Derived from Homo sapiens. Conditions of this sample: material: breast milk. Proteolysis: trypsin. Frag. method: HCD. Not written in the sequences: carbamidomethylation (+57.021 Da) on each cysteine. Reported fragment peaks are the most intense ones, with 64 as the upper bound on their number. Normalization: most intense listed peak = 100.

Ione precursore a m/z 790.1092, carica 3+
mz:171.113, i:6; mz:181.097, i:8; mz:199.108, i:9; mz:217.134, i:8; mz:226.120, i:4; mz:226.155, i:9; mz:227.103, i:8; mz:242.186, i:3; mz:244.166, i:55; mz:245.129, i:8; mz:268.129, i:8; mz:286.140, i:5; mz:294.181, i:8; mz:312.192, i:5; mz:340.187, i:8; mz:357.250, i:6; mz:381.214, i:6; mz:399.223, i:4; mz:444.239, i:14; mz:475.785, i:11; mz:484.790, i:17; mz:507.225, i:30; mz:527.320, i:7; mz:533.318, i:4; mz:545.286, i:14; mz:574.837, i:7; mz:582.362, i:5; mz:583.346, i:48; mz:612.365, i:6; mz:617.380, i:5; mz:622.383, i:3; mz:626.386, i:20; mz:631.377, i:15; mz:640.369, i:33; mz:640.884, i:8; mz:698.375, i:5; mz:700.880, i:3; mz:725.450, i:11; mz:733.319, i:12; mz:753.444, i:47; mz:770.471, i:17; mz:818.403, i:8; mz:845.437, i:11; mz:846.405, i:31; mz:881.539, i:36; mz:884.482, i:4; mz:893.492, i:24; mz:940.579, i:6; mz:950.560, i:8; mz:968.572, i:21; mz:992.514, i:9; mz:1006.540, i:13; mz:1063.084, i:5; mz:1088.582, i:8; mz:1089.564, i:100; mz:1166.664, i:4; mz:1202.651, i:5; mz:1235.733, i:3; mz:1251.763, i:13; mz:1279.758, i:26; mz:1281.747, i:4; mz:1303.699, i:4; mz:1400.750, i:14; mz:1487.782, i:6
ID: GRVMPVLKSPTIPFFDPQ[Deamidated]IPK
Assignment confidence: near certain, 99%
Alternative assignments: none
Mods: deamidation on Q18; Elemental formula: C112H178N26O28S; Species: Homo sapiens; Residues the ladder does not order: G1-M4, P5-L7, P17-Q18, P20-K21
Marked peaks:
* 244.166 = y2
* 357.250 = y3
* 583.346 = y5
* 698.375 = y6
* 845.437 = y7
* 992.514 = y8
* 1089.564 = y9
* 545.286 = y9^2
* 1202.651 = y10
* 1303.699 = y11
* 1400.750 = y12
* 700.880 = y12^2
* 1487.782 = y13
* 444.239 = b4
* 753.444 = b7
* 881.539 = b8
* 968.572 = b9
* 484.790 = b9^2
* 533.318 = b10^2
* 1166.664 = b11
* 1279.758 = b12
* 893.492 = b16^2
* 1006.540 = b18^2
* 1063.084 = b19^2
* 226.155 = y2-H2O
* 950.560 = b9-H2O
* 475.785 = b9-H2O^2
* 574.837 = b11-H2O^2
* 631.377 = b12-H2O^2
* 884.482 = b16-H2O^2
* 725.450 = a7
* 940.579 = a9
* 1251.763 = a12
* 171.113 = internal PT-CO
* 181.097 = internal PT-H2O
* 199.108 = internal PT
* 217.134 = internal PF-CO
* 227.103 = internal PQ[Deamidated]
* 242.186 = internal LK
* 245.129 = internal PF
* 268.129 = internal SPT-H2O
* 286.140 = internal SPT
* 294.181 = internal PTI-H2O
* 312.192 = internal PTI
* 340.187 = internal PQ[Deamidated]I
* 399.223 = internal SPTI
* 507.225 = internal PFFD
* 733.319 = internal PFFDPQ[Deamidated]